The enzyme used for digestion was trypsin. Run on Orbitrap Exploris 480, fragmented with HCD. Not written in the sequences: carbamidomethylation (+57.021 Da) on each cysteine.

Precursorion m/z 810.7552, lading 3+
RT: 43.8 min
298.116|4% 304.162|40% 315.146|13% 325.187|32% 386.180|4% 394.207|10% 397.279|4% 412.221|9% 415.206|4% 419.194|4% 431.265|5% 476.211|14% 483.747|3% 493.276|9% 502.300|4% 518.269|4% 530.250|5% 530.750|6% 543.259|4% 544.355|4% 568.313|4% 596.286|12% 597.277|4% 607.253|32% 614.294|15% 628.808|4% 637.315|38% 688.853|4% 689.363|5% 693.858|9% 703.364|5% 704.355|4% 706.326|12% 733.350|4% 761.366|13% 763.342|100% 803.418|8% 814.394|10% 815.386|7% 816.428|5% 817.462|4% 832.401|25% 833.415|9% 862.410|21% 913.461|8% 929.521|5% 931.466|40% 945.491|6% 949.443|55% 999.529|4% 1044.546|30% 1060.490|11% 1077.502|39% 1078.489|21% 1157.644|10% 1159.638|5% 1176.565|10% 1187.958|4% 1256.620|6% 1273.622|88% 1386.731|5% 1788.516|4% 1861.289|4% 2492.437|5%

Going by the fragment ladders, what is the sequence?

The neutral mass is 2429.244 Da for the 3+ precursor at m/z 810.7552.

The y series goes from the C-terminus, and its starting value is water plus a proton (19.018):
y2 304.162: +285.144 = a gap (could be E + R, or V + W, in either order)
y3 419.194: +115.032 = D
y4 476.211: +57.017 = G
y5 607.253: +131.042 = M
y6 706.326: +99.073 = V
y7 763.342: +57.016 = G
y8 862.410: +99.068 = V
y9 949.443: +87.033 = S
y10 1077.502: +128.059 = Q
y11 1176.565: +99.063 = V
y12 1273.622: +97.057 = P
Delta (MH+ - last y): 1156.63 = residues left unassigned

b ions in order from the N-terminus, measured from a proton (1.007):
b(n) 543.259: +542.252 = residues left unassigned
b(n) 614.294: +71.035 = A
b(n) 761.366: +147.072 = F
b(n) 832.401: +71.035 = A
b(n) 931.466: +99.065 = V
b(n) 1044.546: +113.080 = L/I
b(n) 1157.644: +113.098 = L/I

Result: (542.252 Da)AFAVLLPVQSVGVMGD(285.144 Da), incomplete where a mass is shown. L is written for L/I.

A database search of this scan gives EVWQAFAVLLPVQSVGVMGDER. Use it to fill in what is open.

EVWQ weighs 542.249, for the gap of 542.252.
ER weighs 285.144, for the gap of 285.144.
Total: 2429.241 Da calculated, 2429.244 Da from the precursor.

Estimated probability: 99%
Annotated peaks:
304.162 y2
315.146 int(WQ)
325.187 int(PVQ)
386.180 int(WQA)
397.279 int(AVLL)
412.221 int(PVQS)
419.194 y3
431.265 int(FAVL)
476.211 y4
530.250 y10-H2O++
530.750 y10-H2O++ 13C
543.259 b4
568.313 int(PVQSVG)
596.286 b5-H2O
597.277 b5-NH3
607.253 y5
614.294 b5
628.808 y12-NH3++
637.315 y12++
693.858 y13++
706.326 y6
761.366 b6
763.342 y7
814.394 b7-H2O
815.386 b7-NH3
832.401 b7
862.410 y8
913.461 b8-H2O
931.466 b8
949.443 y9
999.529 y19-H2O++
1044.546 b9
1060.490 y10-NH3
1077.502 y10
1157.644 b10
1176.565 y11
1273.622 y12